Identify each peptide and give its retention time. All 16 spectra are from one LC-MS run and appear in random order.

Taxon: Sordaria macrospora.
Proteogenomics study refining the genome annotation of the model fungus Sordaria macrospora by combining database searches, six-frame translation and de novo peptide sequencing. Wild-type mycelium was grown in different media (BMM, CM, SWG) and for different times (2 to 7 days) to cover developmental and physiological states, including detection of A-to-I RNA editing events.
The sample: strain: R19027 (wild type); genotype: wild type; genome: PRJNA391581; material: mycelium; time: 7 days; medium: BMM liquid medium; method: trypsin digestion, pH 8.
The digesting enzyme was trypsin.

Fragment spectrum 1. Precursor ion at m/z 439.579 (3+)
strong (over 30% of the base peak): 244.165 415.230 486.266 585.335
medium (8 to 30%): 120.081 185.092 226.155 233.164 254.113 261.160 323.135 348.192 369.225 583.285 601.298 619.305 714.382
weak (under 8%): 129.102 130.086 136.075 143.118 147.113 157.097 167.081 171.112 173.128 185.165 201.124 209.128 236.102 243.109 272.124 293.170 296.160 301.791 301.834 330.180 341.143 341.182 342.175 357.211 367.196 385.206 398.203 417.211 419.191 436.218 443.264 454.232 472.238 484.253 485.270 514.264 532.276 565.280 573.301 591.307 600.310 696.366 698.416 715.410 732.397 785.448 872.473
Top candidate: FLSPSSLVAGNPK (0.99)
Explained peaks: y1 at 147.11 | y2 at 244.17 | y4 at 415.23 | y5 at 486.27 | y6 at 585.34 | y6²⁺ at 293.17 | y7 at 698.42 | y8 at 785.45 | y9 at 872.47 | y10²⁺ at 485.27 | b2 at 261.16 | b3 at 348.19 | b5 at 532.28 | b6 at 619.31 | b7 at 732.40 | y1-H2O at 129.10 | y1-NH3 at 130.09 | y2-H2O at 226.16 | y3-NH3 at 341.18 | y4-NH3 at 398.20 | b3-H2O at 330.18 | b5-H2O at 514.26 | b6-H2O at 601.30 | b7-H2O at 714.38 | a2 at 233.16 | internal-VA-CO at 143.12 | internal-SP-CO at 157.10 | internal-SP-H2O at 167.08 | internal-VA at 171.11 | internal-LS-CO at 173.13 | internal-SP at 185.09 | internal-LS at 201.12 | internal-AGN at 243.11 | internal-SPS-H2O at 254.11 | internal-SPS at 272.12 | internal-VAGN at 342.18 | internal-LSPS at 385.21 | immonium F at 120.08
RT: 52.3 min

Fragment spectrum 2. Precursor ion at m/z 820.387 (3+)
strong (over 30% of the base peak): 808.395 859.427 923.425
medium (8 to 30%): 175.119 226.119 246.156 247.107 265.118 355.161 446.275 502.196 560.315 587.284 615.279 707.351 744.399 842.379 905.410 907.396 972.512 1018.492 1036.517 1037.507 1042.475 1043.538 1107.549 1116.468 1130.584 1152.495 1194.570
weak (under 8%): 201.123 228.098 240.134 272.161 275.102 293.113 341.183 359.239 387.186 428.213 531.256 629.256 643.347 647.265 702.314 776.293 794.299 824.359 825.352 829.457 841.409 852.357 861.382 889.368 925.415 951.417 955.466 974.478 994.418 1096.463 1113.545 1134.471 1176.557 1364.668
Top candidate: EYPQEM(ox)ISTGISAIDTM(ox)NSIAR (0.99)
Explained peaks: y1 at 175.12 | y2 at 246.16 | y3 at 359.24 | y4 at 446.28 | y5 at 560.32 | y6 at 707.35 | y7 at 808.40 | y8 at 923.43 | y9 at 1036.52 | y10 at 1107.55 | y11 at 1194.57 | y13 at 1364.67 | b2 at 293.11 | b5 at 647.27 | b6 at 794.30 | b7 at 907.40 | b8 at 994.42 | b10 at 1152.50 | y7-CH4SO at 744.40 | y8-CH4SO at 859.43 | y8-H2O at 905.41 | y9-CH4SO at 972.51 | y9-H2O at 1018.49 | y11-CH4SO at 1130.58 | y11-H2O at 1176.56 | b2-H2O at 275.10 | b5-H2O at 629.26 | b6-H2O at 776.29 | b7-H2O at 889.37 | b10-H2O at 1134.47 | a2 at 265.12 | internal-IS at 201.12 | internal-PQ at 226.12 | internal-TGI at 272.16 | internal-PQE at 355.16 | internal-SAID at 387.19 | internal-PQEM(ox) at 502.20 | internal-PQEM(ox)I at 615.28 | internal-PQEM(ox)IS at 702.31
RT: 63.0 min

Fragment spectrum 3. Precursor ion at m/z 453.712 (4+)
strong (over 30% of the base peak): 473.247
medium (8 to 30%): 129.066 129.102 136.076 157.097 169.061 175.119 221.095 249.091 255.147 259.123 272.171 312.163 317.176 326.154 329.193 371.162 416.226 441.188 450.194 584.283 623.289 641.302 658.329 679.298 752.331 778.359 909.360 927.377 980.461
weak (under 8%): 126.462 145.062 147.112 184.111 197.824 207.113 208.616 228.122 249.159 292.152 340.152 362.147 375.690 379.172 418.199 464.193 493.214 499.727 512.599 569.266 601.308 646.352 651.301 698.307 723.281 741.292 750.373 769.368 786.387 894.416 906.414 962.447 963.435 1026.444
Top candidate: M(ox)TPSGHNWVQGQGSGPR (0.99)
Explained peaks: y1 at 175.12 | y2 at 272.17 | y3 at 329.19 | y4 at 416.23 | y4²⁺ at 208.62 | y5 at 473.25 | y6 at 601.31 | y7 at 658.33 | y8 at 786.39 | b2 at 249.09 | b7 at 741.29 | b8 at 927.38 | b8²⁺ at 464.19 | b9 at 1026.44 | y2-NH3 at 255.15 | y3-NH3 at 312.16 | y5-H2O²⁺ at 228.12 | y6-NH3 at 584.28 | y6-H2O²⁺ at 292.15 | y7-NH3 at 641.30 | y8-NH3 at 769.37 | b7-H2O at 723.28 | b7-H2O²⁺ at 362.15 | b8-H2O at 909.36 | b9-CH4SO at 962.45 | a2 at 221.10 | parent²⁺ at 906.41 | internal-SG at 145.06 | internal-PSGH at 379.17 | internal-PSGHN at 493.21 | internal-PSGHNW at 679.30
RT: 13.9 min

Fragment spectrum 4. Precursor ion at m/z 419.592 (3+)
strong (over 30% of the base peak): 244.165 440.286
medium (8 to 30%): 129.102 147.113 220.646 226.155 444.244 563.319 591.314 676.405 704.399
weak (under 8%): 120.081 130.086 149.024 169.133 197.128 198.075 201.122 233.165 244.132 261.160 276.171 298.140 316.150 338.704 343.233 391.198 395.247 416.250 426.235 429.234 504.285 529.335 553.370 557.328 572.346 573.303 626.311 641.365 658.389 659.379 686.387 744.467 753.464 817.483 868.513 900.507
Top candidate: IFKDSLLPVPK (0.99)
Explained peaks: y1 at 147.11 | y2 at 244.17 | y3 at 343.23 | y4 at 440.29 | y4²⁺ at 220.65 | y5 at 553.37 | y8 at 868.51 | y10²⁺ at 572.35 | b2 at 261.16 | b4 at 504.29 | b5 at 591.31 | b6 at 704.40 | b7 at 817.48 | y1-H2O at 129.10 | y1-NH3 at 130.09 | y2-H2O at 226.16 | b4-NH3²⁺ at 244.13 | b5-H2O at 573.30 | b6-H2O at 686.39 | a2 at 233.17 | a5 at 563.32 | a6 at 676.41 | internal-PV-CO at 169.13 | internal-PV at 197.13 | internal-SL at 201.12 | internal-FK at 276.17 | internal-DSL-H2O at 298.14 | internal-DSL at 316.15 | internal-FKD at 391.20 | internal-DSLL at 429.23 | internal-KDSL at 444.24 | immonium F at 120.08
RT: 48.6 min

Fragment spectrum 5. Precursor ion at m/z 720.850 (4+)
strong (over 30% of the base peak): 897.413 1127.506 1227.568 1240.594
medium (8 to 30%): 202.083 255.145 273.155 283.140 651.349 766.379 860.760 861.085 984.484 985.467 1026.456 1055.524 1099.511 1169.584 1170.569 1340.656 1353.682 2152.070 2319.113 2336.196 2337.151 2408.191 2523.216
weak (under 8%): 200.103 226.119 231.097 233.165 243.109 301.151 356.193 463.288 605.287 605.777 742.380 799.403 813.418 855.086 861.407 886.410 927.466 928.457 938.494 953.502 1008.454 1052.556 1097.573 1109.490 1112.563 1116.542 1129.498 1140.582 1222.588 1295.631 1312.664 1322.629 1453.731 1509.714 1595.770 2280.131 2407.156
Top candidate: GGSVGDAGGASDRVVNQLLTEMDGMTSKK (0.99)
Explained peaks: y4 at 463.29 | y6 at 651.35 | y7 at 766.38 | y8 at 897.41 | y9 at 1026.46 | y10 at 1127.51 | y11 at 1240.59 | y12 at 1353.68 | y14 at 1595.77 | y19 at 2152.07 | y21 at 2280.13 | y21²⁺ at 1140.58 | y22 at 2337.15 | y23 at 2408.19 | y24 at 2523.22 | y25³⁺ at 860.76 | b3 at 202.08 | b4 at 301.15 | y9-H2O at 1008.45 | y10-H2O at 1109.49 | y11-H2O at 1222.59 | b4-H2O at 283.14 | b17-H2O at 1509.71 | a4 at 273.16 | internal-TE at 231.10 | internal-NQ at 243.11 | internal-NQL at 356.19
RT: 69.3 min

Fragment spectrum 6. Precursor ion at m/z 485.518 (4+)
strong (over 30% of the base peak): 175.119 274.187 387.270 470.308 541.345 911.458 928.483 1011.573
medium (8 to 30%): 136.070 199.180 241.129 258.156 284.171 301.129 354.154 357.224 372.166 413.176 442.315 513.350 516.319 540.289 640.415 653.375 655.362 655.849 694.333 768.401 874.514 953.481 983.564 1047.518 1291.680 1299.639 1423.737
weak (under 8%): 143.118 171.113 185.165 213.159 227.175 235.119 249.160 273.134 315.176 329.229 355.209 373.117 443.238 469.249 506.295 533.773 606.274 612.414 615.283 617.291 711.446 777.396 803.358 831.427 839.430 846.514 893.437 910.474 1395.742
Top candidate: TRVIAVAYHPSNNELVR (0.99)
Explained peaks: y1 at 175.12 | y2 at 274.19 | y3 at 387.27 | y4 at 516.32 | y7 at 831.43 | y8 at 928.48 | y11 at 1299.64 | b2 at 258.16 | b3 at 357.22 | b4 at 470.31 | b5 at 541.35 | b6 at 640.42 | b7 at 711.45 | b8 at 874.51 | b9 at 1011.57 | b9²⁺ at 506.30 | b13 at 1423.74 | y8-H2O at 910.47 | y8-NH3 at 911.46 | b2-NH3 at 241.13 | b12-H2O at 1291.68 | a3 at 329.23 | a4 at 442.32 | a5 at 513.35 | a6 at 612.41 | a8 at 846.51 | a13 at 1395.74 | internal-AV-CO at 143.12 | internal-AV at 171.11 | internal-VI-CO at 185.17 | internal-VI at 213.16 | internal-HP at 235.12 | internal-YH-CO at 273.13 | internal-YH at 301.13 | internal-AYH at 372.17 | internal-PSNN at 413.18
Probably mixed in: LLEM(ox)NADLANAHK (3+, m/z 485.91): b2 at 227.18 | y2 at 284.17 | y3 at 355.21 | y4 at 469.25 | y5 at 540.29 | y6 at 653.38 | y7 at 768.40 | b7 at 803.36 | y8 at 839.43 | y9 at 953.48
RT: 31.8 min

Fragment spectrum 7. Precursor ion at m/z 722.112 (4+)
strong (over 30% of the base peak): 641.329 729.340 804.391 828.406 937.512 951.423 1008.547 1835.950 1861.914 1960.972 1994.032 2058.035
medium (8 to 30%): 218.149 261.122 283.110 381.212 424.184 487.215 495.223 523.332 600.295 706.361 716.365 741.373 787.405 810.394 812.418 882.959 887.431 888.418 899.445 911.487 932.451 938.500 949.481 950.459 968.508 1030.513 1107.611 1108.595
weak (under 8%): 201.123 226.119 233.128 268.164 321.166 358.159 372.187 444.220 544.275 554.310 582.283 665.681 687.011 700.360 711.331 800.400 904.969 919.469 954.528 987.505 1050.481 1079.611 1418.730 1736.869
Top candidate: AGDKDLEVPVAVRPTSEAVM(ox)YPYYAK (0.99)
Explained peaks: y2 at 218.15 | y3 at 381.21 | y4 at 544.28 | y5 at 641.33 | y5²⁺ at 321.17 | y6 at 804.39 | y7 at 951.42 | y8 at 1050.48 | y16 at 1861.91 | y17 at 1960.97 | y18 at 2058.04 | b4 at 372.19 | b5 at 487.22 | b6 at 600.30 | b7 at 729.34 | b8 at 828.41 | b17²⁺ at 882.96 | b18 at 1835.95 | y2-NH3 at 201.12 | y15-NH3²⁺ at 887.43 | y18-CH4SO at 1994.03 | b6-H2O at 582.28 | b7-H2O at 711.33 | b8-H2O at 810.39 | internal-YP-CO at 233.13 | internal-YP at 261.12 | internal-PVA at 268.16 | internal-DLE at 358.16 | internal-YPY at 424.18 | internal-PYYA at 495.22 | internal-PVAVR at 523.33
RT: 55.2 min

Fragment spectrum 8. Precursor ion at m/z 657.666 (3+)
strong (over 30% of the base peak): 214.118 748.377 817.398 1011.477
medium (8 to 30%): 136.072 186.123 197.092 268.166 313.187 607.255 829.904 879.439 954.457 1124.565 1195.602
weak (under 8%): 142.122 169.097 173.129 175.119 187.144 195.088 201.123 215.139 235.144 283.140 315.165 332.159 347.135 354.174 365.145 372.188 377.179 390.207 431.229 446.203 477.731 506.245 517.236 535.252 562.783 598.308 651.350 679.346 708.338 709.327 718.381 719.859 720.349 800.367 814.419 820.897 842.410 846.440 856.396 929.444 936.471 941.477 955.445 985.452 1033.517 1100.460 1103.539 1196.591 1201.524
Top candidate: VNVYGGSVAIGHPLGC(cam)SGAR (0.99)
Explained peaks: y1 at 175.12 | y4 at 390.21 | y6 at 607.26 | y7 at 720.35 | y8 at 817.40 | y9 at 954.46 | y9²⁺ at 477.73 | y10 at 1011.48 | y10²⁺ at 506.25 | y11 at 1124.57 | y11²⁺ at 562.78 | y12 at 1195.60 | y12²⁺ at 598.31 | y15²⁺ at 719.86 | y16²⁺ at 748.38 | y17²⁺ at 829.90 | y18²⁺ at 879.44 | y19²⁺ at 936.47 | b2 at 214.12 | b3 at 313.19 | y8-NH3 at 800.37 | y17-H2O²⁺ at 820.90 | b2-NH3 at 197.09 | a2 at 186.12 | internal-GH at 195.09 | internal-PLG at 268.17 | internal-GSVA at 315.17 | internal-YGGS at 365.15 | internal-NVY at 377.18
RT: 41.0 min

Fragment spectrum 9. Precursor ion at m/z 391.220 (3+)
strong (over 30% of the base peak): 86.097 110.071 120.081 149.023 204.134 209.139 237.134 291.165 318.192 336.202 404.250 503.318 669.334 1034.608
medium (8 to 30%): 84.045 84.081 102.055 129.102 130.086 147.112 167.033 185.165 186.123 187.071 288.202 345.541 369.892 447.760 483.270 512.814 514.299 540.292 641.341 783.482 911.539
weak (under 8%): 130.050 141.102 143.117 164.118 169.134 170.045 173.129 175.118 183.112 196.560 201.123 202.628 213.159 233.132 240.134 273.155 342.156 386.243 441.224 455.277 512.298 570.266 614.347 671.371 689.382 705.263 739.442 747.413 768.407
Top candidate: HVVFGEVLSGK (0.99)
Explained peaks: y1 at 147.11 | y2 at 204.13 | y3 at 291.17 | y4 at 404.25 | y4²⁺ at 202.63 | y5 at 503.32 | y7 at 689.38 | b2 at 237.13 | b3 at 336.20 | b4 at 483.27 | b5 at 540.29 | b6 at 669.33 | b7 at 768.41 | y1-H2O at 129.10 | y1-NH3 at 130.09 | y2-H2O at 186.12 | y3-H2O at 273.16 | y4-H2O at 386.24 | y6-H2O at 614.35 | y7-H2O at 671.37 | b3-H2O at 318.19 | b4-H2O²⁺ at 233.13 | a2 at 209.14 | a4 at 455.28 | a5 at 512.30 | a6 at 641.34 | internal-LS-CO at 173.13 | internal-LS-H2O at 183.11 | internal-VL-CO at 185.17 | internal-GE at 187.07 | internal-LS at 201.12 | internal-VL at 213.16 | immonium E-H2O at 84.05 | immonium K-NH3 at 84.08 | immonium L/I at 86.10 | immonium E at 102.06 | immonium H at 110.07 | immonium F at 120.08
RT: 35.9 min

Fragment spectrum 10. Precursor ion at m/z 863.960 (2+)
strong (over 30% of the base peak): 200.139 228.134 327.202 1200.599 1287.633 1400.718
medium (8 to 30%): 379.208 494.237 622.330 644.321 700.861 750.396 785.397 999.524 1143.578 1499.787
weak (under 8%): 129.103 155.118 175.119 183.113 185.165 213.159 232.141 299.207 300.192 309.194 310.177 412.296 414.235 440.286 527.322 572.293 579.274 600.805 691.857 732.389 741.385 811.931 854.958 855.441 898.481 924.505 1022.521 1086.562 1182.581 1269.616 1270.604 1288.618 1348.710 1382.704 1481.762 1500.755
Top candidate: NIVLSGGSTLYKDFGR (0.99)
Explained peaks: y1 at 175.12 | y2 at 232.14 | y3 at 379.21 | y4 at 494.24 | y5 at 622.33 | y6 at 785.40 | y7 at 898.48 | y8 at 999.52 | y9 at 1086.56 | y10 at 1143.58 | y10²⁺ at 572.29 | y11 at 1200.60 | y11²⁺ at 600.81 | y12 at 1287.63 | y12²⁺ at 644.32 | y13 at 1400.72 | y13²⁺ at 700.86 | y14 at 1499.79 | y14²⁺ at 750.40 | b2 at 228.13 | b3 at 327.20 | b4 at 440.29 | b5 at 527.32 | b13 at 1348.71 | y11-H2O at 1182.58 | y12-H2O at 1269.62 | y12-NH3 at 1270.60 | y13-H2O at 1382.70 | y13-H2O²⁺ at 691.86 | y14-H2O at 1481.76 | y14-H2O²⁺ at 741.39 | b3-H2O at 309.19 | b3-NH3 at 310.18 | a2 at 200.14 | a3 at 299.21 | parent-H2O²⁺ at 854.96 | parent-NH3²⁺ at 855.44 | internal-IV-CO at 185.17 | internal-IV at 213.16 | internal-VLS at 300.19
RT: 53.3 min

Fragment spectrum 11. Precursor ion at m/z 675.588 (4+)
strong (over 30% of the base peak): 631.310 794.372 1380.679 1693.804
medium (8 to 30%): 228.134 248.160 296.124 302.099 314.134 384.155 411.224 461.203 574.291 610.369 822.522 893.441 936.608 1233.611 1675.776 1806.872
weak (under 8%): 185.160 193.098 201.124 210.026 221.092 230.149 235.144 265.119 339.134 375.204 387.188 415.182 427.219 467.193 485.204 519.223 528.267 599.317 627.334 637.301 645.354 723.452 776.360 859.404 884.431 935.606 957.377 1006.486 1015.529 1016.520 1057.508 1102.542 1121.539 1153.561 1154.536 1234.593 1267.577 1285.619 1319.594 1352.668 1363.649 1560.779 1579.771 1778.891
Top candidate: INFFDKHLSMFPTDLVYGYYTK (0.99)
Explained peaks: y2 at 248.16 | y3 at 411.22 | y4 at 574.29 | y5 at 631.31 | y6 at 794.37 | y7 at 893.44 | y9 at 1121.54 | b2 at 228.13 | b3 at 375.20 | b5 at 637.30 | b8 at 1015.53 | b10 at 1233.61 | b11 at 1380.68 | b14 at 1693.80 | b15 at 1806.87 | y2-H2O at 230.15 | y6-H2O at 776.36 | b7-H2O at 884.43 | b11-NH3 at 1363.65 | b13-H2O at 1560.78 | b14-H2O at 1675.78 | a15 at 1778.89 | internal-YG-CO at 193.10 | internal-LS at 201.12 | internal-YG at 221.09 | internal-YT at 265.12 | internal-PTD-H2O at 296.12 | internal-PTD at 314.13 | internal-YGY at 384.16 | internal-PTDL at 427.22 | internal-FPTD at 461.20 | internal-GYYT at 485.20
RT: 84.9 min

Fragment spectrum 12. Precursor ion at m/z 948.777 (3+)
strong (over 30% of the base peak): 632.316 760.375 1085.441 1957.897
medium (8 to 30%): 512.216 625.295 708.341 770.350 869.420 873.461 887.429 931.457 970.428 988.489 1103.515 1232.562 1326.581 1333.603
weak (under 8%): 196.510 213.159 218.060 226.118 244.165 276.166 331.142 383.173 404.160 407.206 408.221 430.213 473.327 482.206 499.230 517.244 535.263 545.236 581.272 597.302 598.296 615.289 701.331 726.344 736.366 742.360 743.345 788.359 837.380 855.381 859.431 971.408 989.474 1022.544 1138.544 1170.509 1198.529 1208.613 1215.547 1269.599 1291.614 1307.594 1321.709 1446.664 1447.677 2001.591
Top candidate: SVGC(cam)IVDGVPPGMELTEDDIQPQMTR (0.99)
Explained peaks: y2 at 276.17 | y3 at 407.21 | y4 at 535.26 | y5 at 632.32 | y6 at 760.38 | y7 at 873.46 | y8 at 988.49 | y9 at 1103.52 | y10 at 1232.56 | y11 at 1333.60 | y17 at 1957.90 | b4 at 404.16 | b5 at 517.24 | b8 at 788.36 | b9 at 887.43 | b12 at 1138.54 | b13 at 1269.60 | y5-NH3 at 615.29 | y6-H2O at 742.36 | y6-NH3 at 743.35 | b3-H2O at 226.12 | b5-H2O at 499.23 | b6-H2O at 598.30 | b8-H2O at 770.35 | b9-H2O at 869.42 | a9 at 859.43 | internal-IV at 213.16 | internal-GC(cam) at 218.06 | internal-GC(cam)I at 331.14 | internal-PPGM at 383.17 | internal-VGC(cam)I at 430.21 | internal-PPGME at 512.22
RT: 79.9 min

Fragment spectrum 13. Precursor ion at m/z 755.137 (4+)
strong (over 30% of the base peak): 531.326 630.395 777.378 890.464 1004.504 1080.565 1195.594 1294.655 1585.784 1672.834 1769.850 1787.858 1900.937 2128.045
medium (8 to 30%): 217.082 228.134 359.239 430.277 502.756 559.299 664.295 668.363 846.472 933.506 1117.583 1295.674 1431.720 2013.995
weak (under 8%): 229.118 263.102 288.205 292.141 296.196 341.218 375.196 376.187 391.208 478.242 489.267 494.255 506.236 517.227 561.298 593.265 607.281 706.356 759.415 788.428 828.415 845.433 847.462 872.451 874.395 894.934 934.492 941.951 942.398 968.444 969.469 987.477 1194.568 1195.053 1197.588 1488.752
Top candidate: TDGKDFLINLIDSPGHVDFSSEVTAALR (0.99)
Explained peaks: y2 at 288.21 | y3 at 359.24 | y4 at 430.28 | y5 at 531.33 | y6 at 630.40 | y8 at 846.47 | y9 at 933.51 | y10 at 1080.57 | y11 at 1195.59 | y12 at 1294.66 | y13 at 1431.72 | y14 at 1488.75 | y15 at 1585.78 | y16 at 1672.83 | y17 at 1787.86 | y18 at 1900.94 | y19 at 2014.00 | y20 at 2128.05 | y26³⁺ at 934.49 | b2 at 217.08 | b5 at 517.23 | b6 at 664.30 | b7 at 777.38 | b8 at 890.46 | b9 at 1004.50 | b9²⁺ at 502.76 | b10 at 1117.58 | b10²⁺ at 559.30 | b18²⁺ at 969.47 | b22²⁺ at 1194.57 | y16-NH3²⁺ at 828.42 | y17-H2O at 1769.85 | b8-H2O at 872.45 | b9-NH3 at 987.48 | internal-IN at 228.13 | internal-ID at 229.12 | internal-DF at 263.10 | internal-PGH at 292.14 | internal-LIN at 341.22 | internal-DFL at 376.19 | internal-PGHV at 391.21 | internal-PGHVD at 506.24
RT: 94.2 min

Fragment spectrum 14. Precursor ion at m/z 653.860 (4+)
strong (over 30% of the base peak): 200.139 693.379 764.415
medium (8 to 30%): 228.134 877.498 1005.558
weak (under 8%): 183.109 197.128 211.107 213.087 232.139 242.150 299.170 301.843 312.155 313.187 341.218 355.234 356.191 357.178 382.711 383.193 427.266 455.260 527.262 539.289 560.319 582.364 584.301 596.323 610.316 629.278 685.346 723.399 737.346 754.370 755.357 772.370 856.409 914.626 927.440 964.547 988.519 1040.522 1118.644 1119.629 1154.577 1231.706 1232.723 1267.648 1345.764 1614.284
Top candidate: NIAGVETSPVDALNLLQLAPGGHLGR (0.99)
Explained peaks: y2 at 232.14 | y6 at 596.32 | y7 at 693.38 | y8 at 764.42 | y8²⁺ at 382.71 | y9 at 877.50 | y10 at 1005.56 | y11 at 1118.64 | y12 at 1231.71 | y13 at 1345.76 | y19²⁺ at 964.55 | b2 at 228.13 | b3 at 299.17 | b4 at 356.19 | b5 at 455.26 | b6 at 584.30 | b7 at 685.35 | b12 at 1154.58 | b13 at 1267.65 | y10-NH3 at 988.52 | b2-NH3 at 211.11 | b8-H2O at 754.37 | b8-NH3 at 755.36 | a2 at 200.14 | a5 at 427.27 | internal-PV at 197.13 | internal-LQ at 242.15 | internal-PVD at 312.16 | internal-QLA at 313.19 | internal-LNL at 341.22 | internal-LLQ at 355.23 | internal-AGVE at 357.18 | internal-PVDA at 383.19 | internal-PVDALN at 610.32
RT: 91.5 min

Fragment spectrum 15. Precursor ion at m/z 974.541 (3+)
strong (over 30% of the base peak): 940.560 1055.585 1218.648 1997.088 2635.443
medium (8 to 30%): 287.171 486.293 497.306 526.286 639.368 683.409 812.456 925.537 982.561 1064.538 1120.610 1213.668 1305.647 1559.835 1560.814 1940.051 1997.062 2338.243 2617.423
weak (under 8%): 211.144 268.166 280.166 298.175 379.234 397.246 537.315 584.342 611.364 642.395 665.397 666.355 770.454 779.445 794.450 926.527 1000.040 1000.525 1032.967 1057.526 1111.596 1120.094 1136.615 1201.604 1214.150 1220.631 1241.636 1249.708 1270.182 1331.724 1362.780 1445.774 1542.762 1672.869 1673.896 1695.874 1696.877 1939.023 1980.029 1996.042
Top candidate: TGKPLSVELGPGLLNNIYDGIQRPLEK (0.99)
Explained peaks: y4 at 486.29 | y5 at 642.40 | y6 at 770.45 | y8 at 940.56 | y9 at 1055.59 | y10 at 1218.65 | y11 at 1331.72 | y12 at 1445.77 | y13 at 1559.84 | y14 at 1672.87 | y17 at 1940.05 | y18 at 1997.09 | y20²⁺ at 1120.09 | y21 at 2338.24 | y24 at 2635.44 | b3 at 287.17 | b5 at 497.31 | b6 at 584.34 | b7 at 683.41 | b8 at 812.46 | b9 at 925.54 | b10 at 982.56 | b12 at 1136.62 | b13 at 1249.71 | b14 at 1362.78 | y10-NH3 at 1201.60 | y13-NH3 at 1542.76 | y18-NH3 at 1980.03 | y20-NH3²⁺ at 1111.60 | y24-H2O at 2617.42 | b7-H2O at 665.40 | b8-H2O at 794.45 | internal-PL at 211.14 | internal-LGP at 268.17 | internal-PLS-H2O at 280.17 | internal-PLS at 298.18 | internal-PLSV at 397.25 | internal-PLSVE at 526.29 | internal-PLSVEL at 639.37
RT: 77.4 min

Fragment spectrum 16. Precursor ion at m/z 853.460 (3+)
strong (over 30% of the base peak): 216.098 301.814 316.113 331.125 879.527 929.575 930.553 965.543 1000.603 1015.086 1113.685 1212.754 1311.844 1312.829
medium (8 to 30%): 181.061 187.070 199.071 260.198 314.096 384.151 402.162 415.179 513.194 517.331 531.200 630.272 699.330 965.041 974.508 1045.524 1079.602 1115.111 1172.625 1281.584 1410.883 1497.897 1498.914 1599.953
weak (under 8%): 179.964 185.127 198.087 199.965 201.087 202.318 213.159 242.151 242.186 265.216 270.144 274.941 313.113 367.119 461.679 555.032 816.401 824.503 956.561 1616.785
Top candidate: SQDAEVGDGTTSVVVLAGEILKEIK (0.99)
Explained peaks: y2 at 260.20 | y4 at 517.33 | y8 at 929.58 | y9 at 1000.60 | y10 at 1113.69 | y11 at 1212.75 | y12 at 1311.84 | y13 at 1410.88 | y14 at 1497.90 | y19²⁺ at 965.04 | b2 at 216.10 | b3 at 331.13 | b4 at 402.16 | b5 at 531.20 | b6 at 630.27 | y2-H2O at 242.19 | b2-H2O at 198.09 | b2-NH3 at 199.07 | b3-H2O at 313.11 | b3-NH3 at 314.10 | b4-H2O at 384.15 | b5-H2O at 513.19 | internal-LA at 185.13 | internal-DA at 187.07 | internal-AE at 201.09 | internal-VL at 213.16 | internal-LAG at 242.15 | internal-DAE at 316.11 | internal-DAEV at 415.18 | y14 iso1 at 1498.91
RT: 104.2 min